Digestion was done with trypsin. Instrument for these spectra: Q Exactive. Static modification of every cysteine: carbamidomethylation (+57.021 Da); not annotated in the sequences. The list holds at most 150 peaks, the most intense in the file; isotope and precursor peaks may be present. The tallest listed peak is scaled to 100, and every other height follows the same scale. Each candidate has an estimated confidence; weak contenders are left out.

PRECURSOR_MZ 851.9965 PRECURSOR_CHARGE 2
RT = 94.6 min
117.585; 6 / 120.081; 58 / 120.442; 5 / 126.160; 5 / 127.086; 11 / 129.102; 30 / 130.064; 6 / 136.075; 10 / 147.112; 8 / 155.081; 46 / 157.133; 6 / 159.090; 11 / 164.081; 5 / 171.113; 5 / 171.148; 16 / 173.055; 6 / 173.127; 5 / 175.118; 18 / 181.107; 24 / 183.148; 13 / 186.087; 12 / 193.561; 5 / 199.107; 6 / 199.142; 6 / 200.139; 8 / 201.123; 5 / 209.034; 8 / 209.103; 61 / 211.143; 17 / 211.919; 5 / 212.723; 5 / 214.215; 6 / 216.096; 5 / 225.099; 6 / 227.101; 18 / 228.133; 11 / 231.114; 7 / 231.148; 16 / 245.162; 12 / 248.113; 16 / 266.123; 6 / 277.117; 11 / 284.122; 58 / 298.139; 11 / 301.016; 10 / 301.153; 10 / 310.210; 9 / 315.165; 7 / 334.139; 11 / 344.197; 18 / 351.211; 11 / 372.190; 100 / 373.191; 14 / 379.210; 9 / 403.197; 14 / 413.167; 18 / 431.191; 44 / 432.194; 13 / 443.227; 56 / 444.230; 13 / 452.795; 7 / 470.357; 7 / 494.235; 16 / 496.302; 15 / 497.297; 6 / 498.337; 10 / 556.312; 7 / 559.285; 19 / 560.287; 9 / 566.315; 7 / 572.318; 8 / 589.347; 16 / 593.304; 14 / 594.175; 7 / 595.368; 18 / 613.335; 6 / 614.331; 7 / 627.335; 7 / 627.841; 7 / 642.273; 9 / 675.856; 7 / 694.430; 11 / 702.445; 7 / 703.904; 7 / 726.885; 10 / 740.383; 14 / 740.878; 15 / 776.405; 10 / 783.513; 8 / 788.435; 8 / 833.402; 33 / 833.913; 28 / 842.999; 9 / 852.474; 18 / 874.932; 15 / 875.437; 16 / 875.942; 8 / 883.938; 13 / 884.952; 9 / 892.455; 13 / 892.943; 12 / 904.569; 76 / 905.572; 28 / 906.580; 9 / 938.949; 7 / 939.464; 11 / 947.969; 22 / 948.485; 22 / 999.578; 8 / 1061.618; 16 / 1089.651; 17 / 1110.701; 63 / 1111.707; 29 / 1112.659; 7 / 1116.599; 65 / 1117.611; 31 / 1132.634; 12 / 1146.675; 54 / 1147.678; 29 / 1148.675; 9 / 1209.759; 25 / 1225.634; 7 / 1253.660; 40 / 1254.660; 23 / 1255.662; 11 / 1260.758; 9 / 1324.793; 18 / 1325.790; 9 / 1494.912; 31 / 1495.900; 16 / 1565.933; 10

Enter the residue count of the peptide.
16 residues in total.

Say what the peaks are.
175.118,y1 +R
589.347,y5
1110.701,y10
1209.759,y11 +V
1324.793,y12 +D
1494.912,y14 +GI
1565.933,y15 +A
209.103,b2 +HA
266.123,b3 +G
379.210,b4 +I
494.235,b5 +D
593.304,b6 +V
572.318,y5-17
248.113,b3-18
181.107,a2
351.211,a4
842.999,prec-18^2
310.210,internal-VPI
120.081,imm(F)
1111.707,y10 13C
1325.790,y12 13C

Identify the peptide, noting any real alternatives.
  HAGIDVPIVVLGPLFR (very strong, 99%)

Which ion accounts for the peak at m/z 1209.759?
m/z 1209.759, ion y11, the last 11 residues (VPIVVLGPLFR), charge 1+.

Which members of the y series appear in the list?
y1, y5, y10, y11, y12, y14 and y15.